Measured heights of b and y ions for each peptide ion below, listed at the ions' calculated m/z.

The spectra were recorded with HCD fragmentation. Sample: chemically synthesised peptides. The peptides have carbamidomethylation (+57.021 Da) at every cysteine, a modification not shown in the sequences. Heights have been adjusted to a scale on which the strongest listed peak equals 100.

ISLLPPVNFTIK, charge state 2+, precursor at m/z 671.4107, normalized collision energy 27
[
201.123 = 6 b2
314.207 = 33 b3
427.292 = 15 b4
458.269 = 43 y8++
514.811 = 3 y9++
818.477 = 5 y7
915.530 = 100 y8
1028.614 = 5 y9
1141.698 = 2 y10
]

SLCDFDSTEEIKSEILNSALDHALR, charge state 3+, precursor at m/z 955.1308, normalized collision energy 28
[
201.123 = 57 b2
288.203 = 29 y2
361.154 = 43 b3
476.181 = 29 b4
496.299 = 71 y4
611.326 = 29 y5
623.249 = 29 b5
724.410 = 43 y6
783.934 = 43 y14++
840.476 = 29 y15++
882.479 = 57 y8
969.518 = 43 y17++
996.522 = 100 y9
1020.042 = 29 y18++
1063.558 = 86 y19++
1109.606 = 71 y10
1121.072 = 86 y20++
1194.606 = 43 y21++
1222.690 = 29 y11
1252.119 = 100 y22++
1332.135 = 100 y23++
1438.765 = 43 y13
]

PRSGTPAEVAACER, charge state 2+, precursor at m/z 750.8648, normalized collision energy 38
[
175.119 = 51 y1
254.161 = 42 b2
304.162 = 10 y2
398.701 = 16 b8++
448.235 = 10 b9++
483.754 = 10 b10++
499.262 = 12 b5
535.229 = 10 y4
606.266 = 17 y5
667.352 = 7 b7
702.338 = 13 y13++
705.335 = 42 y6
796.395 = 48 b8
834.377 = 9 y7
895.463 = 19 b9
905.415 = 8 y8
966.500 = 12 b10
1002.467 = 100 y9
1037.537 = 20 b11
1103.515 = 8 y10
1160.536 = 18 y11
1247.568 = 71 y12
1326.611 = 14 b13
]

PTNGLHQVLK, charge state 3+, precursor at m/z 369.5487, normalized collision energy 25
[
147.113 = 56 y1
199.108 = 15 b2
244.166 = 1 y4++
260.197 = 23 y2
310.661 = 12 b6++
312.695 = 22 y5++
313.151 = 3 b3
359.265 = 11 y3
369.237 = 2 y6++
370.172 = 20 b4
374.690 = 100 b7++
397.748 = 19 y7++
424.225 = 39 b8++
454.769 = 39 y8++
480.767 = 5 b9++
483.256 = 9 b5
487.324 = 25 y4
505.293 = 83 y9++
620.315 = 15 b6
624.383 = 36 y5
737.467 = 4 y6
748.374 = 8 b7
794.488 = 21 y7
847.442 = 9 b8
908.531 = 2 y8
]

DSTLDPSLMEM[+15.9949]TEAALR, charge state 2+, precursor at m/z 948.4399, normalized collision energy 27
[
175.119 = 11 y1
203.066 = 3 b2
288.203 = 5 y2
304.114 = 23 b3
359.240 = 9 y3
417.198 = 11 b4
430.277 = 6 y4
532.225 = 20 b5
559.320 = 4 y5
660.367 = 7 y6
682.831 = 83 y12++
716.310 = 3 b7
740.345 = 11 y13++
807.403 = 10 y7
829.394 = 9 b8
936.445 = 25 y8
960.434 = 5 b9
1067.486 = 31 y9
1180.570 = 9 y10
1267.602 = 11 y11
1364.655 = 100 y12
1479.682 = 31 y13
]

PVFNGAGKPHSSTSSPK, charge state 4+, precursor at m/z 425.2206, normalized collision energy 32
[
147.113 = 15 y1
197.128 = 71 b2
244.166 = 100 y2
331.198 = 18 y3
335.847 = 7 b10+++
344.197 = 42 b3
364.858 = 3 b11+++
395.207 = 3 y12+++
414.214 = 2 y13+++
415.704 = 32 y8++
418.230 = 21 y4
452.229 = 5 y14+++
458.240 = 27 b4
464.230 = 96 y9++
501.251 = 6 y15+++
503.267 = 8 b10++
515.261 = 43 b5
519.277 = 37 y5
528.278 = 7 y10++
556.788 = 45 y11++
586.298 = 3 b6
592.307 = 17 y12++
606.309 = 37 y6
620.818 = 38 y13++
677.839 = 44 y14++
693.341 = 58 y7
751.373 = 9 y15++
830.400 = 17 y8
927.453 = 92 y9
1112.569 = 4 y11
]

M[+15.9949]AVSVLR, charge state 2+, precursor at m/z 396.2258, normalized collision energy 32
[
175.119 = 31 y1
219.080 = 23 b2
288.203 = 16 y2
318.148 = 11 b3
387.271 = 12 y3
474.303 = 100 y4
573.372 = 61 y5
644.409 = 31 y6
]

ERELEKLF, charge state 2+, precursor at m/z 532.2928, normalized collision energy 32
[
166.086 = 37 y1
279.170 = 28 y2
286.151 = 3 b2
393.211 = 7 b6++
407.265 = 4 y3
415.194 = 4 b3
449.753 = 92 b7++
467.771 = 3 y7++
528.278 = 13 b4
649.392 = 1 y5
657.320 = 71 b5
785.415 = 100 b6
898.499 = 10 b7
]

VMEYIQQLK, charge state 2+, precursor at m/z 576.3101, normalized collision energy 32
[
147.113 = 11 y1
231.116 = 38 b2
260.197 = 7 y2
315.203 = 2 y5++
360.159 = 15 b3
388.255 = 13 y3
396.734 = 1 y6++
516.314 = 23 y4
523.222 = 2 b4
526.776 = 1 y8++
629.398 = 32 y5
792.461 = 54 y6
921.504 = 100 y7
1052.544 = 24 y8
]

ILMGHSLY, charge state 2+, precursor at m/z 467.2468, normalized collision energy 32
[
182.081 = 37 y1
227.175 = 70 b2
320.168 = 8 b6++
519.256 = 41 y4
552.296 = 5 b5
576.278 = 39 y5
639.328 = 54 b6
707.318 = 100 y6
752.412 = 5 b7
820.402 = 53 y7
]